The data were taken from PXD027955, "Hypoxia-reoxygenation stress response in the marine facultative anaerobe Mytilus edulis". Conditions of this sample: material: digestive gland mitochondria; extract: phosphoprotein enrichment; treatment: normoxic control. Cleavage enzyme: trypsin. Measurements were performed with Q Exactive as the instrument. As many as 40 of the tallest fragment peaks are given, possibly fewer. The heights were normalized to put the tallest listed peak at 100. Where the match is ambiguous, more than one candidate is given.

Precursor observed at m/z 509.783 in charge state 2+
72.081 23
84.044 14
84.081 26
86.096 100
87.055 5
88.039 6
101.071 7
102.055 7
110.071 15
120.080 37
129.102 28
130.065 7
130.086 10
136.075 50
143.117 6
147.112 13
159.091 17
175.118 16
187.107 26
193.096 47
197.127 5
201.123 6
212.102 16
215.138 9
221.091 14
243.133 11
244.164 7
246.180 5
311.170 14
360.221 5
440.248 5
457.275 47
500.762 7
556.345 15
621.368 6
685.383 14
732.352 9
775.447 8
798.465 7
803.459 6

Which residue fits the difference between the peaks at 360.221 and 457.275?
Gap 97.054: proline (P), residue mass 97.053.

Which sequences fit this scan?
1. GYLEVPNVK 0.99

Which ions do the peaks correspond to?
147.11,y1
246.18,y2
360.22,y3
457.28,y4
556.35,y5
685.38,y6
798.47,y7
221.09,b2
129.10,y1-H2O
130.09,y1-NH3
440.25,y4-NH3
193.10,a2
197.13,VP internal
212.10,PN internal
215.14,LE-CO internal
243.13,LE internal
311.17,VPN internal
72.08,Imm-V
84.04,Imm-E-H2O
84.08,Imm-K-NH3
86.10,Imm-L/I
87.06,Imm-N
102.06,Imm-E
136.08,Imm-Y